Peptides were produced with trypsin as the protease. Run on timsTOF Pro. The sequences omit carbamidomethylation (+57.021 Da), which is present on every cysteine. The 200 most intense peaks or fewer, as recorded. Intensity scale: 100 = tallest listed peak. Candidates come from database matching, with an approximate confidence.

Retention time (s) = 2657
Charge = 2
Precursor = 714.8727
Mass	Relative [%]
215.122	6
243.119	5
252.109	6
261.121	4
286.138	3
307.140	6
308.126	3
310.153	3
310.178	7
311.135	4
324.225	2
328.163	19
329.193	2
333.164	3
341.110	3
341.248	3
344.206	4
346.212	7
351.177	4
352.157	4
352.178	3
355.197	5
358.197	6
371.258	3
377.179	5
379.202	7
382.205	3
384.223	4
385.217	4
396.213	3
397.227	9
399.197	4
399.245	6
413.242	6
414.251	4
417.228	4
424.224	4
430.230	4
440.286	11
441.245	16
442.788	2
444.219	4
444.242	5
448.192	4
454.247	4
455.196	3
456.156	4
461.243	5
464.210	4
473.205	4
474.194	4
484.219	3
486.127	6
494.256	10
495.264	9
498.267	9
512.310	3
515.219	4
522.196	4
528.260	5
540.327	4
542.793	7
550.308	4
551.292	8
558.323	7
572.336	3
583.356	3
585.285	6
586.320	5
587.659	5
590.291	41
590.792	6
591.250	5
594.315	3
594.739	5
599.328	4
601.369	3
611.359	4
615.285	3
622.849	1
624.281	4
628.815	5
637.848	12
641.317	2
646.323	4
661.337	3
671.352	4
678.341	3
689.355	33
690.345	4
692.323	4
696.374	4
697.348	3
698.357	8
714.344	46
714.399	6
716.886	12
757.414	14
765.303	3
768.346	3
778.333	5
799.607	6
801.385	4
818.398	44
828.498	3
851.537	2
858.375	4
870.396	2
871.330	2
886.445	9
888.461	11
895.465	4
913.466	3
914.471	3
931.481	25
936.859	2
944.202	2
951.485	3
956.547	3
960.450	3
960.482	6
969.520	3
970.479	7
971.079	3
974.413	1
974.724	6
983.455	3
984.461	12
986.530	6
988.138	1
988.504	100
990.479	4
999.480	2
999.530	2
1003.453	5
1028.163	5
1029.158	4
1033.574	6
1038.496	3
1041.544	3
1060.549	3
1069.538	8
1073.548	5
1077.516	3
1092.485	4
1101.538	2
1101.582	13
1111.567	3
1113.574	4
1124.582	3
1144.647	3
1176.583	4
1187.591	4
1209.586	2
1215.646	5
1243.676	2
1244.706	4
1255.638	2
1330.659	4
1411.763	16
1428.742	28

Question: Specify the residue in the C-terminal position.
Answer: Arginine, written R.

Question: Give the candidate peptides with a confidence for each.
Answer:
1. VNNIGLEVETNAR: confident, 99%

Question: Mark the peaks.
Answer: 310.15 b3-H2O, 311.14 b3-NH3, 328.16 b3, 399.20 NNIG internal, 424.22 b4-NH3, 441.25 b4, 444.22 y4-NH3, 461.24 y4, 498.27 b5, 542.79 y10-NH3^2, 551.29 y10^2, 583.36 a6, 590.29 y5, 594.32 b6-NH3, 611.36 b6, 671.35 y6-H2O, 689.36 y6, 801.39 y7-NH3, 818.40 y7, 913.47 y8-H2O, 914.47 y8-NH3, 931.48 y8, 951.49 b9-NH3, 970.48 y9-H2O, 988.50 y9, 1069.54 b10, 1101.58 y10, 1215.65 y11, 1428.74 prec

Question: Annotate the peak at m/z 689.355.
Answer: The m/z 689.355 peak is y6, meaning the last 6 residues (VETNAR), charge 1+.

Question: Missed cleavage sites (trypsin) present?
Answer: No site was missed.